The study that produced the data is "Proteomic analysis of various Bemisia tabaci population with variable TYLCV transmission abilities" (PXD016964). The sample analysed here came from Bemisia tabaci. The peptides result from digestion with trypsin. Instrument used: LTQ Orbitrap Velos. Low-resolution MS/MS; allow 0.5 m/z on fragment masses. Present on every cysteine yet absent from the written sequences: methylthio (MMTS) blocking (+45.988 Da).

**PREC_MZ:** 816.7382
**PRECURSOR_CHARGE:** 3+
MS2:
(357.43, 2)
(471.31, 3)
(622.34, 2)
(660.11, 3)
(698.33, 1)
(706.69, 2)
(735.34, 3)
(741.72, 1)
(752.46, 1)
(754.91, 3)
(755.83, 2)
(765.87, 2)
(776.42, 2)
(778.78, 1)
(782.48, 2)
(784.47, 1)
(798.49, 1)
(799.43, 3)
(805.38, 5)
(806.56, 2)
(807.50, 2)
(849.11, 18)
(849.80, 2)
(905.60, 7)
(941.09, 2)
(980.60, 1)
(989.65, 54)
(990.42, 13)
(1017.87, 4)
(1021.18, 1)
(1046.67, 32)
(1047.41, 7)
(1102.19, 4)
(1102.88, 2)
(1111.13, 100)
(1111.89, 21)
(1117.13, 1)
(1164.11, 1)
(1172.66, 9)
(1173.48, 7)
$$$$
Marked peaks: y15(2+) = 849.11, y16(2+) = 905.60, y18(2+) = 989.65, y18(3+) = 660.11, y19(2+) = 1046.67, y20(2+) = 1111.13, b4 = 471.31, y7-H2O = 776.42, y20-H2O(2+) = 1102.19, b8-H2O = 805.38, a11 = 1172.66, b8-H2O iso1 = 806.56
Top hit: NIENPAIADVYTEHSYTVNVAK (very likely)
Precursor mass error: -1.7 ppm
Backbone bonds with an ion: 5 of 21
Protein: Actin-interacting protein 1 (BEMITA_LOCUS7366, A0A9P0ABW5)
Residues: 44-65
Species: Bemisia tabaci
Observed mass: 2447.193 Da
Stretches of unproven order: N1-I2, P5-A6, A8-K22